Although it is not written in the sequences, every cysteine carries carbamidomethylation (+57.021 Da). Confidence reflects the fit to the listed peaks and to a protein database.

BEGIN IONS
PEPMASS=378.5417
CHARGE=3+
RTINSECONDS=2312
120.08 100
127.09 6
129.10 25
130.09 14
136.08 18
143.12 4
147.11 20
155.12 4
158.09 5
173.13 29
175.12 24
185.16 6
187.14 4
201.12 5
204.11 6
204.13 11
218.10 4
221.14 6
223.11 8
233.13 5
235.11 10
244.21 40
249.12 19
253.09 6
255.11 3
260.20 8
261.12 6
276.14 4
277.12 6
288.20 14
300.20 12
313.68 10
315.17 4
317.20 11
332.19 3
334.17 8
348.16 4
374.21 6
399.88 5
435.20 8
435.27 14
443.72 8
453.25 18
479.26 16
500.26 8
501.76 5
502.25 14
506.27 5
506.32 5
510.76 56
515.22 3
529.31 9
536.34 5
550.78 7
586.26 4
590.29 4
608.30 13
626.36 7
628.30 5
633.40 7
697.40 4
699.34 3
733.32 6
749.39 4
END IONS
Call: IDRENAFIR [0.99]
Theoretical neutral mass: 1132.5989 Da; Bond coverage: 7 of 8; Species: Entamoeba histolytica; Neutral mass: 1132.603 Da; Order taken from the database: E4-N5
What each peak is:
175.12,y1
288.20,y2
435.27,y3
749.39,y6
453.25,y7++
510.76,y8++
628.30,b5
699.34,b6
158.09,y1-NH3
501.76,y8-H2O++
502.25,y8-NH3++
249.12,b4-NH3++
201.12,a2
515.22,int. DREN
120.08,Imm-F

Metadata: The origin of the sample is Entamoeba histolytica HM-1:IMSS. Recorded for this sample: strain: HM-1:IMSS; material: trophozoites; genotype: empty vector (pEhEx-HA mock); treatment: DSP crosslinking; medium: BIS medium; extract: anti-HA co-immunoprecipitation eluate. Cleavage enzyme: trypsin. Which instrument? Orbitrap Fusion Lumos.